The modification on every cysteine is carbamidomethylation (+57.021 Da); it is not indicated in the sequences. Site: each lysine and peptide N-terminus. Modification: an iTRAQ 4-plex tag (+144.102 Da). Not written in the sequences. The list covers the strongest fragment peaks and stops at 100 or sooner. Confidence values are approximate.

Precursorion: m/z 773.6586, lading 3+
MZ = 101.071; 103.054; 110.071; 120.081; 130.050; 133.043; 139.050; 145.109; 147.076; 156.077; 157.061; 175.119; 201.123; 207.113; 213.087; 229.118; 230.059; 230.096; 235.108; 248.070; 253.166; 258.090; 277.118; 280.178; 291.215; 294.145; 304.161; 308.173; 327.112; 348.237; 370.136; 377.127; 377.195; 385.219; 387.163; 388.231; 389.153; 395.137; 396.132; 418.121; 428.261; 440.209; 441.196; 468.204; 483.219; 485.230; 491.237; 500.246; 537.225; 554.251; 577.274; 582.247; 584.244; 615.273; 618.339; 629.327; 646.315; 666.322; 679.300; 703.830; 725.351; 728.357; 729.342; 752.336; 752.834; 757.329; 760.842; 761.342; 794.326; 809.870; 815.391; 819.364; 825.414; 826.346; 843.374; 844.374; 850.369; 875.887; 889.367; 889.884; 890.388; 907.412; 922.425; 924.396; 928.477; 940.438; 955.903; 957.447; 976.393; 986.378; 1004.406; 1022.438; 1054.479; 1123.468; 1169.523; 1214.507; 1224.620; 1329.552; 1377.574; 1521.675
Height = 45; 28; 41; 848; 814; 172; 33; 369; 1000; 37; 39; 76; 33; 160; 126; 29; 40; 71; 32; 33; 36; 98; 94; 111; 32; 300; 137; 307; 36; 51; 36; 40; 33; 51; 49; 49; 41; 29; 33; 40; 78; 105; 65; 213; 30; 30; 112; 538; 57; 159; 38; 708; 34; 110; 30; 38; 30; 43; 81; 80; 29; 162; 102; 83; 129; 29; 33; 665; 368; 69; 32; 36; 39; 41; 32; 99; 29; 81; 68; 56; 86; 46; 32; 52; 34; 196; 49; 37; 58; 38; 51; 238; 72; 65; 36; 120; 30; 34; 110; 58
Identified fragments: 147.076 y1 | 120.081 imm F | 130.050 y1-NH3 | 582.247 b3 | 761.342 b11²⁺ | 500.246 internal-DLRD | 145.109 cleaved tag | 794.326 b5 | 308.173 b1 | 294.145 y2 | 1022.438 b7 | 468.204 b2 | 133.043 imm C(cam) | 207.113 internal-SF-CO | 554.251 a3 | 752.834 b11-NH3²⁺ | 213.087 internal-PD | 280.178 a1 | 440.209 a2 | 258.090 internal-PC | 277.118 y2-NH3 | 890.388 b6-NH3 | 752.336 b11-H2O²⁺ | 679.300 b4 | 703.830 b10²⁺ | 230.096 internal-PC-CO | 809.870 b12²⁺ | 441.196 internal-PDLD | 1521.675 b11 | 889.884 b13²⁺ | 1004.406 b15-H2O²⁺ | 385.219 internal-DLR | 387.163 internal-RDD | 907.412 b6 | 101.071 imm Q | 418.121 internal-PCC | 377.127 internal-CSF-H2O | 230.059 internal-CS-H2O | 248.070 internal-CS | 201.123 internal-DL-CO | 235.108 internal-SF | 646.315 b9²⁺ | 395.137 internal-CSF | 229.118 internal-DL
Putative IDs:
1. YCNPDLDLRDDPCCSFQ (99%)
Molecular formula: C93[13C]3H143N26[15N]O34S3
Mass error: +0.7 ppm
Explained intensity: 74%
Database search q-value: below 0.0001
Source protein: Epididymal protein 13 (Eddm13, E9Q7F5)
Residues: 148-164
Residues the ladder does not order: L8-R9, C14-S15

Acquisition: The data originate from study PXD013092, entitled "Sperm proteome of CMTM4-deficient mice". The sample derives from Mus musculus. Recorded for this sample: material: sperm; itraq mix: Cmtm4 knockout and wild type. Protein cleavage by trypsin. Spectra from Q Exactive.